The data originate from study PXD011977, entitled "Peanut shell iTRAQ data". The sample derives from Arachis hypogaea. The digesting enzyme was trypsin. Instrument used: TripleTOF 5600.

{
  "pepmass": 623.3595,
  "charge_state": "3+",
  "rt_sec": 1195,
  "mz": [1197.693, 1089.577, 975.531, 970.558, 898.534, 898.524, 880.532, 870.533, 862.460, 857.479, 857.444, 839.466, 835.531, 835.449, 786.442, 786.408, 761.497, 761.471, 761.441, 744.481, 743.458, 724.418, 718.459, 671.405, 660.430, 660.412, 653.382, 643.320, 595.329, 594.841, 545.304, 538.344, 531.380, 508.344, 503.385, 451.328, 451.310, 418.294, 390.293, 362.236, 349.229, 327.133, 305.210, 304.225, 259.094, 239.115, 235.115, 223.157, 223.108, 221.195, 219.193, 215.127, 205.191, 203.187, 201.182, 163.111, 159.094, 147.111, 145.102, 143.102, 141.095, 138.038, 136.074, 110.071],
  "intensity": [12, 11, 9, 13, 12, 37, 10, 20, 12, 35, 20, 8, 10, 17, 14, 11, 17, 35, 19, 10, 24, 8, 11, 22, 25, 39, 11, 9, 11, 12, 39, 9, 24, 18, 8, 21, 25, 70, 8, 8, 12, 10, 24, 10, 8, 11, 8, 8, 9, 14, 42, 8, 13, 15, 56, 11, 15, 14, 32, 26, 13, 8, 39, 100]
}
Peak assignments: 451.310 [y1 +K(+304.21)], 508.344 [y2 +G], 671.405 [y3 +Y], 786.442 [y4 +D], 857.479 [y5 +A], 970.558 [y6 +I], 418.294 [b1 +(+304.21)-L], 531.380 [b2 +I], 660.430 [b3 +E], 761.471 [b4 +T], 898.534 [b5 +H], 1197.693 [b8 +IAD], 839.466 [y5-H2O], 545.304 [y7-H2O^2], 743.458 [b4-H2O], 880.532 [b5-H2O], 503.385 [a2], 239.115 [int TH], 110.071 [imm H], 136.074 [imm Y]
Candidate: (+304.21)-LIETHIADYGK(+304.21)
Estimated confidence: 0.99
Next best: none found
Mods: an iTRAQ 8-plex tag on the N-terminus and an iTRAQ 8-plex tag on K11 | Formula: C71[13C]14H138N20[15N]2O24 | Calculated monoisotopic mass: 1867.0665 Da | Matched intensity: 44% | Backbone bonds with an ion: 10 of 10 | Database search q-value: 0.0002 | Protein: Pre-mRNA-processing factor 19 (Ahy_B02g059455, A0A445AGV9) | Residues: 27-37 | Neutral mass: 1867.057 Da | Residues the ladder does not order: none